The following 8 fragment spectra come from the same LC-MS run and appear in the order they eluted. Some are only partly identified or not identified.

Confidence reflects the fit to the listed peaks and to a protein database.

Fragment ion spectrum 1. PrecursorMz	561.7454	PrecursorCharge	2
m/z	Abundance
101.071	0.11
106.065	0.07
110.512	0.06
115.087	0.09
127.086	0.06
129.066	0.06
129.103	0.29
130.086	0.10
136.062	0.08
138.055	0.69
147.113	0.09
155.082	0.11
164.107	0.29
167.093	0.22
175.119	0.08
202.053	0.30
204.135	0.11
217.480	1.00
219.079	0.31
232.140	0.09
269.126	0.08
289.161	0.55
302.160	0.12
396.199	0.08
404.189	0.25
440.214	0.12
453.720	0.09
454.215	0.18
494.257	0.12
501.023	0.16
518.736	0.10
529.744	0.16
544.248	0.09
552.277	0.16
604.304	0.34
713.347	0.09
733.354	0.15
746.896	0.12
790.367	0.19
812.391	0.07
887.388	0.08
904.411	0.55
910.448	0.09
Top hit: AM(+15.99)NGESLD(+57.02)GR
Reliability: 50%
Peaks accounted for: 155.082: b2-CH4SO, 175.119: y1, 219.079: b2, 232.140: y2, 269.126: b3-CH4SO, 404.189: y3, 529.744: precursor-CH4SO++, 604.304: y5, 733.354: y6, 790.367: y7, 887.388: y8-NH3, 904.411: y8

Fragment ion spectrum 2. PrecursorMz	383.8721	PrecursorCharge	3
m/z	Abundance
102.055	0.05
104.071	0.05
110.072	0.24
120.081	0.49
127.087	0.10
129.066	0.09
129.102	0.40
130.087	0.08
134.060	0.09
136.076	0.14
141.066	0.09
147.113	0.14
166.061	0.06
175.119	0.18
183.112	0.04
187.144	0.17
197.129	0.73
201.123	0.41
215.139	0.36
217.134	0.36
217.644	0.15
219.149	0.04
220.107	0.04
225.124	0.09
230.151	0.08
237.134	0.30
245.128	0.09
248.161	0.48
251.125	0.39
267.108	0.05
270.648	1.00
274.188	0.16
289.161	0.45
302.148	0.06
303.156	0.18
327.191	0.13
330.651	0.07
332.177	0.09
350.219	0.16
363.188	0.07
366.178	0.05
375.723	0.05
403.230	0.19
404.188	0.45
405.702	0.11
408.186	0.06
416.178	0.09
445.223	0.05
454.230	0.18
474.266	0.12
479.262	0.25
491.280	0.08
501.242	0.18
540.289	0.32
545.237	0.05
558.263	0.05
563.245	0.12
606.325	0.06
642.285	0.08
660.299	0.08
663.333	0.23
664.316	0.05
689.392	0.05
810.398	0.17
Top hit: unassigned

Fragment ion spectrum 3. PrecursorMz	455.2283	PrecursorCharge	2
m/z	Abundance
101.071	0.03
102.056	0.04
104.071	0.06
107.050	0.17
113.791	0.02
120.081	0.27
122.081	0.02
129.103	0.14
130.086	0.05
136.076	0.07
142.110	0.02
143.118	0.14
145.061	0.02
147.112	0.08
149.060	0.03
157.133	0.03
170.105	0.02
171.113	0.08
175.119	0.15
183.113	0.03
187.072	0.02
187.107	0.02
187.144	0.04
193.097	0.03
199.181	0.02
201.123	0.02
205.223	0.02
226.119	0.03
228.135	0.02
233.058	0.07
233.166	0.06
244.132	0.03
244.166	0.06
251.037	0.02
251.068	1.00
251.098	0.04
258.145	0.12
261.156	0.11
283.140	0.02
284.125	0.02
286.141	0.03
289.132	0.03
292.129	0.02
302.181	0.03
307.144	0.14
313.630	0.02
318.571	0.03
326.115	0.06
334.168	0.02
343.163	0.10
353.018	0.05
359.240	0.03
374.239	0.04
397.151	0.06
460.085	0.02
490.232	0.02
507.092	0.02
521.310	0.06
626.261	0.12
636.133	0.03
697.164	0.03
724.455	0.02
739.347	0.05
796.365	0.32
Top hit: IGLD(+57.02)FC(+57.02)K
Reliability: 75%
Peaks accounted for: 120.081: imm F, 129.103: y1-H2O, 130.086: y1-NH3, 143.118: a2, 147.112: y1, 171.113: b2, 289.132: y2-H2O, 307.144: y2, 313.630: y4++, 343.163: internal GLD(+57.02), 490.232: internal GLD(+57.02)F, 626.261: y4, 739.347: y5, 796.365: y6

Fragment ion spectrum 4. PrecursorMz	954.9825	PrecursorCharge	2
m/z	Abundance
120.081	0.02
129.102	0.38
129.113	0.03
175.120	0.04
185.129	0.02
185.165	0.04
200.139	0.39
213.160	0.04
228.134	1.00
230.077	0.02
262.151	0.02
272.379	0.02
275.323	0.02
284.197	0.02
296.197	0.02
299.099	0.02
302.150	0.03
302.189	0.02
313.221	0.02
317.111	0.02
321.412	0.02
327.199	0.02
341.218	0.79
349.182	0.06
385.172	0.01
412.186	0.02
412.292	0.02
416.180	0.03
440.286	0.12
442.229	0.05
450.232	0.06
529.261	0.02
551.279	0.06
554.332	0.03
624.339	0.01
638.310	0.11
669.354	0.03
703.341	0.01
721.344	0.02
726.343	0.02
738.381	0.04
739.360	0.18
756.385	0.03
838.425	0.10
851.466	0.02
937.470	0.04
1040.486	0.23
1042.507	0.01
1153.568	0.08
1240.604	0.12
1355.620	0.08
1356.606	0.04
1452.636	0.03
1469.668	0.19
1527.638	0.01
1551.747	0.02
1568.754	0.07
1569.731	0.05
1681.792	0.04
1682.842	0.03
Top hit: (+57.02)-VALVNDSLSDVTSTTSSR
Reliability: 75%
Peaks accounted for: 129.102: a1, 129.113: imm R, 175.120: y1, 185.129: internal AL, 185.165: internal LV-CO, 200.139: a2, 213.160: internal LV, 228.134: b2, 230.077: internal ND, 262.151: y2, 284.197: internal ALV, 299.099: internal NDS-H2O, 313.221: a3, 317.111: internal NDS, 341.218: b3, 349.182: y3, 412.292: a4, 416.180: internal VNDS, 440.286: b4, 442.229: internal LVND, 450.232: y4, 551.279: y5, 554.332: b5, 638.310: y6, 669.354: b6, 721.344: y7-H2O, 726.343: y14-H2O++, 738.381: b7-H2O, 739.360: y7, 756.385: b7, 838.425: y8, 851.466: b8-H2O, 1040.486: y10, 1153.568: y11, 1240.604: y12, 1355.620: y13, 1452.636: y14-NH3, 1469.668: y14, 1568.754: y15

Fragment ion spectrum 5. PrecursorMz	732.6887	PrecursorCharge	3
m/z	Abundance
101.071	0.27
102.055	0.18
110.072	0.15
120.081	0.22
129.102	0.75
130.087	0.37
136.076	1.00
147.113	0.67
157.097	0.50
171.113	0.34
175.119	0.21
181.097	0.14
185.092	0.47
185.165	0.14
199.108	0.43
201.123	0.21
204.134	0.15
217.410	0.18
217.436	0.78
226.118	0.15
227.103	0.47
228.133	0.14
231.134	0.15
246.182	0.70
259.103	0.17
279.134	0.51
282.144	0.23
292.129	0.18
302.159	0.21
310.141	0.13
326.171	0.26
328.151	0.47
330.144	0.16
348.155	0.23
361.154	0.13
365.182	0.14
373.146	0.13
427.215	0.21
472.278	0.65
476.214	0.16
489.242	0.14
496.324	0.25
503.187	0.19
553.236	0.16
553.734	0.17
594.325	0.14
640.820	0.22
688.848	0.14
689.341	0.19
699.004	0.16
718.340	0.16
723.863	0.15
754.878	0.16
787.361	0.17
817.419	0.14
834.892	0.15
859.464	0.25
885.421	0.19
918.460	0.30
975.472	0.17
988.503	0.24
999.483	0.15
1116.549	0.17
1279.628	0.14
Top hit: TPEVTC(+57.02)VVVDVSH(+57.02)EDPEVK
Reliability: 40%
Not ruled out: TPEVTC(+57.02)VVVDVSHE(+57.02)DPEVK [15%]; TPEVTC(+57.02)VVVDVSHED(+57.02)PEVK [10%]; TPEVTC(+57.02)VVVD(+57.02)VSHEDPEVK [10%]
The fragments leave the site open.
Peaks accounted for (first sequence): 102.055: imm E, 110.072: imm H, 129.102: y1-H2O, 130.087: y1-NH3, 147.113: y1, 171.113: a2, 181.097: b2-H2O, 199.108: b2, 228.133: y4-NH3++, 246.182: y2, 310.141: b3-H2O, 326.171: internal PEV, 328.151: b3, 361.154: internal VTC(+57.02), 427.215: b4, 472.278: y4, 699.004: y18+++, 754.878: y13++, 787.361: b7, 834.892: y14++, 885.421: y15++, 999.483: y17++

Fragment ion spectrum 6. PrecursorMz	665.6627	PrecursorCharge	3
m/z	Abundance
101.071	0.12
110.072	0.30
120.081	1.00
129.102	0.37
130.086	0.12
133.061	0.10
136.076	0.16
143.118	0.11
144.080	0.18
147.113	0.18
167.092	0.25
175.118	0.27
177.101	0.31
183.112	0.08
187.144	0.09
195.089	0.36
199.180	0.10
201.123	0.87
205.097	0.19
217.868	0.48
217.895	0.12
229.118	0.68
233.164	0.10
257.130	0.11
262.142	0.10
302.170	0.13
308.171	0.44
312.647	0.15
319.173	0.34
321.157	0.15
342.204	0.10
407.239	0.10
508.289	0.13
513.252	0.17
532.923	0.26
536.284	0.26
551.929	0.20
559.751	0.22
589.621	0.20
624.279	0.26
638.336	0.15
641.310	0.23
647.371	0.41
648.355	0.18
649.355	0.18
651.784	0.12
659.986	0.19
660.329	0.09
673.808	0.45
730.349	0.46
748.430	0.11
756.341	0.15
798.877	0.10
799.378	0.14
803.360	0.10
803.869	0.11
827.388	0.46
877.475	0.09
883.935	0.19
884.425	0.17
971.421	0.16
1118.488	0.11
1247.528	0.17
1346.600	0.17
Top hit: DLIGHIVEFSQDQH(+57.02)GSR
Reliability: 75%
Peaks accounted for: 101.071: imm Q, 110.072: imm H, 120.081: imm F, 175.118: y1, 201.123: a2, 229.118: b2, 257.130: y4++, 308.171: internal IGH, 312.647: y5-NH3++, 319.173: y3, 321.157: y5++, 342.204: b3, 407.239: internal GHIV, 508.289: a5, 513.252: y4, 536.284: b5, 551.929: y14+++, 559.751: y9++, 589.621: y15+++, 624.279: y10++, 641.310: y5, 649.355: b6, 659.986: precursor-NH3+++, 673.808: y11++, 730.349: y12++, 748.430: b7, 756.341: y6, 798.877: y13++, 799.378: y13++ 13C, 827.388: y14++, 877.475: b8, 883.935: y15++, 971.421: y8, 1118.488: y9, 1247.528: y10, 1346.600: y11

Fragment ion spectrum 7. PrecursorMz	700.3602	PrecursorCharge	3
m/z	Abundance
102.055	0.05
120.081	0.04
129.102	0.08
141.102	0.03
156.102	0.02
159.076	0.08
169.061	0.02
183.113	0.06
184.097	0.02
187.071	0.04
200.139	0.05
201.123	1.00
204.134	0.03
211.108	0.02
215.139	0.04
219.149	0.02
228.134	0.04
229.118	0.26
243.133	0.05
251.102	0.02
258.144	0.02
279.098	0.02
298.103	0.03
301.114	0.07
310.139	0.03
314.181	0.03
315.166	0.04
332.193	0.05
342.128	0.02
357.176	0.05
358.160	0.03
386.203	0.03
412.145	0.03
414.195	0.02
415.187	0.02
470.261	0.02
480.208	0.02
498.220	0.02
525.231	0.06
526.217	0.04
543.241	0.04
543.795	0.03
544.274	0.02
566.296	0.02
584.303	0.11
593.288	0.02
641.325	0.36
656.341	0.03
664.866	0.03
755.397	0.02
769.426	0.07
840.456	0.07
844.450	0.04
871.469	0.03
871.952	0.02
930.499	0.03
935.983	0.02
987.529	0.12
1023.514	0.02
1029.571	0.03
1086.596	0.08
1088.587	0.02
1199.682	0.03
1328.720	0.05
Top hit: unidentified

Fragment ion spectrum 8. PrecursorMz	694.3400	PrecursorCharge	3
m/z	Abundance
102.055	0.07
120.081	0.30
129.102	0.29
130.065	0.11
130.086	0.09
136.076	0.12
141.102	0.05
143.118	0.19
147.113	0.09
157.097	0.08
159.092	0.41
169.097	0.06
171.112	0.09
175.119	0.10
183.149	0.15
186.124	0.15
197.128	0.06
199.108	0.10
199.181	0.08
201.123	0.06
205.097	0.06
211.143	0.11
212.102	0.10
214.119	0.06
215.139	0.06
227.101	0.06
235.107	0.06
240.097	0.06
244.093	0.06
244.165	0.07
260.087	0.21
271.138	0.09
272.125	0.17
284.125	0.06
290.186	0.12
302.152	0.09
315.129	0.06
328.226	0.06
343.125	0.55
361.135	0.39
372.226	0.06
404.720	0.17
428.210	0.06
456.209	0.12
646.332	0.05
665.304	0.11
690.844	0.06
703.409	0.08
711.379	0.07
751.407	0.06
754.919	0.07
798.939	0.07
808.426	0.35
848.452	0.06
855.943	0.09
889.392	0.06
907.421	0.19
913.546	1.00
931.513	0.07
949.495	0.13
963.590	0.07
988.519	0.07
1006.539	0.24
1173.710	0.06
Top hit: VGDFGDAINWPTPGEIAH(+57.02)K
Reliability: 30%
Not ruled out: VGDFGDAINWPTPGE(+57.02)IAHK [10%]
The fragments leave the site open.
Peaks accounted for (first sequence): 102.055: imm E, 120.081: imm F, 129.102: a2, 130.086: y1-NH3, 147.113: y1, 157.097: b2, 159.092: imm W, 244.093: internal GDA, 272.125: b3, 284.125: internal PGE, 404.720: y7++, 711.379: y6, 808.426: y7, 988.519: y9-H2O, 1006.539: y9

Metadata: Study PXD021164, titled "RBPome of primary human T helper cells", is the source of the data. The sample was obtained from Homo sapiens. The study maps RNA-binding proteins (the RBPome) of primary T helper cells by UV crosslinking followed by oligo-dT RNA interactome capture and orthogonal organic phase separation. This human RNA interactome capture subset compares UV-crosslinked with non-crosslinked CD4+ T cell blasts cultured under TH0 conditions from separate donors, plus one induced regulatory T cell sample. Experimental condition: material: CD4+ T helper cells (TH0 culture); treatment: UV crosslinking; extract: oligo-dT RNA interactome capture eluate, RNase treated. For digestion, trypsin was used. MS2 spectra: HCD, acquired on Q Exactive HF.